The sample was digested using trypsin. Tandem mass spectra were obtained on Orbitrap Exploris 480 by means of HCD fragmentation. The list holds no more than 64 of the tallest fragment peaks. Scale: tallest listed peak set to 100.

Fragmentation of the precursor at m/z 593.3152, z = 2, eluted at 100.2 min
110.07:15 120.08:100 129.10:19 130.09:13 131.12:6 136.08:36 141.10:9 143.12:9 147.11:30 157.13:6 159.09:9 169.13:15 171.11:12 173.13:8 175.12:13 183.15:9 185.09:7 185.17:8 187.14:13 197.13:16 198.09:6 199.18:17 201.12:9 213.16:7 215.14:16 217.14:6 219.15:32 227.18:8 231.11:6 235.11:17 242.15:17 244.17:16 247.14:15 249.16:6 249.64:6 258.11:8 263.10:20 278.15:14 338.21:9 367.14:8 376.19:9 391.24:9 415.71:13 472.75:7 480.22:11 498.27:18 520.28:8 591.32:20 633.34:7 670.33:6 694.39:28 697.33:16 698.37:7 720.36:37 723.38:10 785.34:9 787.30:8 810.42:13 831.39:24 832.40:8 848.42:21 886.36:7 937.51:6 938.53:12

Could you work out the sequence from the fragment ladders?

The neutral mass of the precursor (m/z 593.3152, 2+) is 1184.616 Da.

Here is the y series, read from the C-terminus and starting from water plus a proton (19.018):
y1 147.11: +128.09 = K
y2 278.15: +131.04 = M
y3 391.24: +113.09 = L/I
y4 520.28: +129.04 = E
y5 591.32: +71.04 = A
y6 720.36: +129.04 = E
y7 848.42: +128.06 = Q
From: last y ion; to: whole peptide (MH+); difference: 337.20 = a gap of unknown composition

Putting the steps together: [337.20]QEAELMK. This is not a full sequence. L = Leu or Ile.

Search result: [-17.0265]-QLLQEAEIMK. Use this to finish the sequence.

337.20 = [-17.0265]-QLL (calculated 337.200)
The whole peptide comes to 1184.611 Da, against 1184.616 measured.

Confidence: 99%
Assignments: {"720.36": "y6", "147.11": "y1", "831.39": "y7-NH3", "848.42": "y7", "591.32": "y5", "129.10": "y1-H2O", "197.13": "a2", "278.15": "y2", "415.71": "y7-H2O 2+", "130.09": "y1-NH3", "391.24": "y3", "338.21": "b3", "520.28": "y4"}